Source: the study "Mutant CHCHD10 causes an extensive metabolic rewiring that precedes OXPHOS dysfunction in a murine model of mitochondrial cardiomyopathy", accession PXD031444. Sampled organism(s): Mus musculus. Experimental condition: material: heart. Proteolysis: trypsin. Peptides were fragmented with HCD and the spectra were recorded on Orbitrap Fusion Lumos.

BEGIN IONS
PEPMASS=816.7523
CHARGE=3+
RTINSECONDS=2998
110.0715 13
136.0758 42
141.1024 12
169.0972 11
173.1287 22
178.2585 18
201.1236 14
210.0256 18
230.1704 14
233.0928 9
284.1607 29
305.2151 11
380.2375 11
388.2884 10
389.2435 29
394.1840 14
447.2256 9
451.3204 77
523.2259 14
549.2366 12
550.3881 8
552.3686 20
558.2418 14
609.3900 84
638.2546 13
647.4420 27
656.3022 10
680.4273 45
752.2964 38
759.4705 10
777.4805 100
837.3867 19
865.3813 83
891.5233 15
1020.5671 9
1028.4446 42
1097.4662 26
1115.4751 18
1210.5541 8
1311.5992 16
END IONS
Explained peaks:
  451.3204 y1 +K[+304.2071]
  552.3686 y2 +T
  609.3900 y3 +G
  680.4273 y4 +A
  777.4805 y5 +P
  389.2435 y5^2
  891.5233 y6 +N
  1020.5671 y7 +E
  394.1840 b4
  523.2259 b5 +E
  638.2546 b6 +D
  752.2964 b8 +GG
  865.3813 b9 +I
  1028.4446 b10 +Y
  1115.4751 b11 +S
  558.2418 b11^2
  759.4705 y5-18
  380.2375 y5-18^2
  1097.4662 b11-18
  549.2366 b11-18^2
  1210.5541 b12-18
  1311.5992 b13-18
  656.3022 b13-18^2
  837.3867 a9
  141.1024 internal PA-28
  169.0972 internal PA
  173.1287 internal SL-28
  201.1236 internal SL
  110.0715 immonium H
  136.0758 immonium Y
  305.2151 tag ion
Likeliest peptide: NAAHEDGGIYSLTVENPAGTK[+304.2071]
Match probability: 99%
Modifications: a TMTpro tag on K21
Molecular formula: C99[13C]7H167N27[15N]2O37
Theoretical neutral mass: 2447.2253 Da
Precursor error: +4.0 ppm
Matched intensity: 86%
Bonds covered: 14 of 20
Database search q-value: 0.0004
Protein: Titin (Ttn, A2ASS6)
Taxon: Mus musculus
Measured neutral mass: 2447.235 Da